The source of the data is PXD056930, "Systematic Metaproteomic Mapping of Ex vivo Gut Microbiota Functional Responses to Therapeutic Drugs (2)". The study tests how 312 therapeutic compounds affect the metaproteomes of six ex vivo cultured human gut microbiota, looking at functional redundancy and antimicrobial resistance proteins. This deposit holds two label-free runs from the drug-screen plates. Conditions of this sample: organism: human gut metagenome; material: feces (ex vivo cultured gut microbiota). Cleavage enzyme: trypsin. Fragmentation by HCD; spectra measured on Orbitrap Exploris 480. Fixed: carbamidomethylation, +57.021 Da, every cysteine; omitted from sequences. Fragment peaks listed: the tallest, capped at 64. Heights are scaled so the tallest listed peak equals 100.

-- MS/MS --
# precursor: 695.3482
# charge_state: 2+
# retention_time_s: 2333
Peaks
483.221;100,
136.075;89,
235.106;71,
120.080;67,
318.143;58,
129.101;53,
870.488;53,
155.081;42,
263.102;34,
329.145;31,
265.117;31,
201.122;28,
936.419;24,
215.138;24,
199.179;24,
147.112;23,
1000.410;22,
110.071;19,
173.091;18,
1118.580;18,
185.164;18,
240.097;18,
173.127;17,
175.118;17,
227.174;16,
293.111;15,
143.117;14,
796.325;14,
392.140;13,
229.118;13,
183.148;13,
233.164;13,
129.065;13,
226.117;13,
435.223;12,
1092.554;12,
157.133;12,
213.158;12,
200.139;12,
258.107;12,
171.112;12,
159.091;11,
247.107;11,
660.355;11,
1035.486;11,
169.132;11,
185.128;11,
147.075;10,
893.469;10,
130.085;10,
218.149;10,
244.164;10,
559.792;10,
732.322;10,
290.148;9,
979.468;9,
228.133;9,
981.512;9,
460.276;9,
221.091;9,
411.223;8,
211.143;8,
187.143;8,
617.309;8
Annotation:
235.106,a2
120.080,F immonium
129.101,y1-H2O
870.488,y8
263.102,b2
201.122,y2-NH3
147.112,y1
392.140,b3
200.139,y2-H2O
660.355,y6
130.085,y1-NH3
218.149,y2
460.276,y4
411.223,int PIAE
Ranking: {"DFEQPIAELEAK": "99%"}
Formula: C62H96N14O22
Precursor mass error: -0.4 ppm
Share of listed intensity explained: 30%
Neutral mass: 1388.682 Da
Specificity: one end was not made by the enzyme